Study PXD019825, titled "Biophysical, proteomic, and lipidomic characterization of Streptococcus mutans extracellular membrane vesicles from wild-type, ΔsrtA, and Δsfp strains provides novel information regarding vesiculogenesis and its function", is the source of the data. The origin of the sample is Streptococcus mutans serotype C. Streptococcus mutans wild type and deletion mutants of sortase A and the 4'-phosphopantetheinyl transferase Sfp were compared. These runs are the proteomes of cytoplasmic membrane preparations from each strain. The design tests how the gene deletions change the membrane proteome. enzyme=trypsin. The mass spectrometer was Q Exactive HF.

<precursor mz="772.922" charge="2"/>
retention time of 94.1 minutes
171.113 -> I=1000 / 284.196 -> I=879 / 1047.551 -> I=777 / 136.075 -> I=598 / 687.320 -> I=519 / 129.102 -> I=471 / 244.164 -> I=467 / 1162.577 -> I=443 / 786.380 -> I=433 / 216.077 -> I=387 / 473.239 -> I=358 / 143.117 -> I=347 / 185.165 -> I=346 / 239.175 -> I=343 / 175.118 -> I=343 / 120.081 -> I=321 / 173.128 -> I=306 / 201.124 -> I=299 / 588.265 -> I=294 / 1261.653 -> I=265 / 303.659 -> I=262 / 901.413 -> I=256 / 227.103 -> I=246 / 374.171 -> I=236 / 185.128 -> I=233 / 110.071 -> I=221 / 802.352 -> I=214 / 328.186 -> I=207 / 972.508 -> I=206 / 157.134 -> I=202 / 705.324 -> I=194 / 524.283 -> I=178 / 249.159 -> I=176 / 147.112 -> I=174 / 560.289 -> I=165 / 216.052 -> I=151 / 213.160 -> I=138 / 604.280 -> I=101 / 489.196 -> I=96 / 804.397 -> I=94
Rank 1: VAIVDPEFVMTVPK (90%)
Modified residues: none | Chemical formula: C72H117N15O20S | Calculated monoisotopic mass: 1543.8320 Da | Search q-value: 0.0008 | Protein: Aldehyde-alcohol dehydrogenase (adhE, A0AAX1K2M4) | Location: 655-668 | Species: Streptococcus mutans
Identified fragments: 120.081 immonium F | 129.102 y1-H2O | 143.117 a2 | 147.112 y1 | 171.113 b2 | 244.164 y2 | 284.196 b3 | 328.186 internal IVD | 374.171 internal PEF | 473.239 internal PEFV | 489.196 internal DPEF | 524.283 y9²⁺ | 604.280 internal PEFVM | 705.324 internal PEFVMT | 1047.551 y9 | 1162.577 y10 | 1261.653 y11